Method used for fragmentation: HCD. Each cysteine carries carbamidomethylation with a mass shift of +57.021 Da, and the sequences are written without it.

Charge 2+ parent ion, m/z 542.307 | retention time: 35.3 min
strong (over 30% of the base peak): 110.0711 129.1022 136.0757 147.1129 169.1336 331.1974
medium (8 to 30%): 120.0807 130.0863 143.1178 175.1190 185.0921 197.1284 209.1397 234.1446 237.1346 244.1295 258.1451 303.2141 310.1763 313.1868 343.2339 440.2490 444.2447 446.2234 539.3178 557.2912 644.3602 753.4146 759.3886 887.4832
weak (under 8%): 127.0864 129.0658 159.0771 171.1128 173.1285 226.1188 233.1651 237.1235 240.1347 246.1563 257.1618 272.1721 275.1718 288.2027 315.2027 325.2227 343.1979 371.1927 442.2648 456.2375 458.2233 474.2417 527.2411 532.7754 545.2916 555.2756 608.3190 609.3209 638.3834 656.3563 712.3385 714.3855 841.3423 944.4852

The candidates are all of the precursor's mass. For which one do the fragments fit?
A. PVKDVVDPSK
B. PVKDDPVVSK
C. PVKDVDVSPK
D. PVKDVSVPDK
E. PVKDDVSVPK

Candidate A, PVKDVVDPSK. b and y ions that find a matching peak: 15 for A, 10 for B, 12 for C, 10 for D and 11 for E.

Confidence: 0.99
Fragment ions: y1-18 (129.1022) | y3 (331.1974) | y1 (147.1129) | a2 (169.1336) | y1-17 (130.0863) | y8 (887.4832) | y7 (759.3886) | y2 (234.1446) | b2 (197.1284) | b7 (753.4146) | y6 (644.3602) | b5 (539.3178) | y4 (446.2234) | internal PS (185.0921) | y8(2+) (444.2447) | internal KD (244.1295) | y3-18 (313.1868) | b4 (440.2490) | b3 (325.2227) | internal VKDV (442.2648) | y5 (545.2916) | internal VKD (343.1979) | b6 (638.3834) | y7-18(2+) (371.1927)